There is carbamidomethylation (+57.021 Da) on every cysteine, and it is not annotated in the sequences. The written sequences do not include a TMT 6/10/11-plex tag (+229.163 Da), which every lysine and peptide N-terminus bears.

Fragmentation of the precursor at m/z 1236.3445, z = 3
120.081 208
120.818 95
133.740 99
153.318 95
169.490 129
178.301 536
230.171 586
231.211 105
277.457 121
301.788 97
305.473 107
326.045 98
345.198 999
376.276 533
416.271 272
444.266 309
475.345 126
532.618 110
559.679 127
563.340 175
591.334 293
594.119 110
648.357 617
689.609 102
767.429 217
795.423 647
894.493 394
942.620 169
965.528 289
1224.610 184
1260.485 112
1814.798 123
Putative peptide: DVFGFVAGSDQLNVISCQGLSQGRPGISLVK
Estimated confidence: strong
Modifications: only the fixed ones
Chemical formula: C158[13C]8H270N42[15N]2O49S
Monoisotopic mass: 3705.9918 Da
Bond coverage: 11 of 30
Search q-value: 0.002
Protein: Collagen alpha-1(VI) chain (Col6a1, Q04857)
Species: Mus musculus
Neutral mass: 3706.012 Da
Order taken from the database: G8-D10, Q11-R24, P25-L29
Fragment ions: y1 376.276 | y2 475.345 | y7 942.620 | b1 345.198 | b2 444.266 | b3 591.334 | b4 648.357 | b5 795.423 | b6 894.493 | b7 965.528 | b10 1224.610 | a2 416.271 | a3 563.340 | a5 767.429 | immonium F 120.081 | whole tag 230.171

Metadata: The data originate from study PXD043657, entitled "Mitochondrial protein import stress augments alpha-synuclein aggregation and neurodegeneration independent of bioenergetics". Origin (species): Mus musculus. Conditions of this sample: material: spinal cord, Triton X-100 insoluble fraction; extract: 0.5% Triton X-100 insoluble fraction. Proteins were proteolysed with trypsin. For these measurements the instrument was Orbitrap Fusion Lumos.